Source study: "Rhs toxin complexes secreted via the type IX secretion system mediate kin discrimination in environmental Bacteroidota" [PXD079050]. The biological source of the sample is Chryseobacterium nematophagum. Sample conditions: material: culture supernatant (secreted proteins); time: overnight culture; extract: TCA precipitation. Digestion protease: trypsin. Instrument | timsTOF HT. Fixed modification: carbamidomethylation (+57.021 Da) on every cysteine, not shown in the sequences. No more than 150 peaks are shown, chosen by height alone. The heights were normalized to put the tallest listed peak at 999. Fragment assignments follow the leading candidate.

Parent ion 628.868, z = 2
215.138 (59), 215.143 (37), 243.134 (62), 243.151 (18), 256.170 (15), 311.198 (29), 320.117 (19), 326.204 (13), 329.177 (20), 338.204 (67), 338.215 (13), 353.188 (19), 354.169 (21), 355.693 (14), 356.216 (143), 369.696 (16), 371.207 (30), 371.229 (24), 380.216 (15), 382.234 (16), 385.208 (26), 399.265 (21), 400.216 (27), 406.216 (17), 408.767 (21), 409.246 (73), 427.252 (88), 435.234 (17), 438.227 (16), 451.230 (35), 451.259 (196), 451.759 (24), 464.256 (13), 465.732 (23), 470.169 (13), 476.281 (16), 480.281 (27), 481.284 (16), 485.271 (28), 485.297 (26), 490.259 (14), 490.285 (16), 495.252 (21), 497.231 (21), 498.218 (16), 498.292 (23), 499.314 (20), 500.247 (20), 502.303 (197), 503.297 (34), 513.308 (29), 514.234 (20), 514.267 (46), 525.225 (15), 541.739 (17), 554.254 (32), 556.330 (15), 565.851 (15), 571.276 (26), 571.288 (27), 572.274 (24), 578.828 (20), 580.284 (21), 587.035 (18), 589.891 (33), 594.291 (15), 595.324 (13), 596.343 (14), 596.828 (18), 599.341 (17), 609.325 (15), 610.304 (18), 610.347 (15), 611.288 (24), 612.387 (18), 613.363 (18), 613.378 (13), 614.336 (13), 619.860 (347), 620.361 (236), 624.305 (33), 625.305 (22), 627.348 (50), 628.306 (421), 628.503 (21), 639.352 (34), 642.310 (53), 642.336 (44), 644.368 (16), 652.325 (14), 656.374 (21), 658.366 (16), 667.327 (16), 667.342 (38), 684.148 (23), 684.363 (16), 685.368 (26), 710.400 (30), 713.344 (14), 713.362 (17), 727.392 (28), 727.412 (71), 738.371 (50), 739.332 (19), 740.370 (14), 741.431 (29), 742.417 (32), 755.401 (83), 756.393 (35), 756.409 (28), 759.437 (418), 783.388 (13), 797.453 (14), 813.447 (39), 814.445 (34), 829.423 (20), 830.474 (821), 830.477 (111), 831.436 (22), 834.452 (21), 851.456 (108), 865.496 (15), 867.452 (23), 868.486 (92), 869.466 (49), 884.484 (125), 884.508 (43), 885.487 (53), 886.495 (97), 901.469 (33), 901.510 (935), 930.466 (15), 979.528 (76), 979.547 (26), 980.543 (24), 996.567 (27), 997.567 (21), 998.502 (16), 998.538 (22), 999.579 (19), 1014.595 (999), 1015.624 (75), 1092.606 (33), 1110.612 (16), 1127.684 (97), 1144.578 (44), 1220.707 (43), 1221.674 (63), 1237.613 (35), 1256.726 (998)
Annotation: a2 (215.138) | b2 (243.134) | b3-H2O (338.204) | b3 (356.216) | int. KNQ (371.207) | y3-NH3 (371.229) | int. LAAE (385.208) | int. AAEK (400.216) | b4-H2O (409.246) | b4 (427.252) | y8 2+ (451.259) | y8 2+ isotope (451.759) | b5-H2O (480.281) | b5-H2O isotope (481.284) | y4-NH3 (485.271) | b9-H2O 2+ (490.259) | b5 (498.292) | int. EKNQ (500.247) | y4 (502.303) | b6-H2O (609.325) | y5-NH3 (613.363) | prec-H2O 2+ (619.860) | prec-H2O 2+ isotope (620.361) | y6-H2O (741.431) | y6-NH3 (742.417) | y6 (759.437) | y7-NH3 (813.447) | y7-NH3 isotope (814.445) | y7 (830.474) | b8-H2O (851.456) | b8 (869.466) | y8-NH3 (884.484) | y8-NH3 isotope (885.487) | y8 (901.510) | b9-H2O (979.528) | y9 (1014.595) | b10-H2O (1092.606) | b10 (1110.612) | y10 (1127.684) | prec (1256.726)
Plausible peptides:
  EILAAEKNQLK	0.99
PTMs: none
Calculated monoisotopic mass: 1255.7136 Da
Backbone bonds with an ion: 8 of 10
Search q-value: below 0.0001
Taxon: Chryseobacterium nematophagum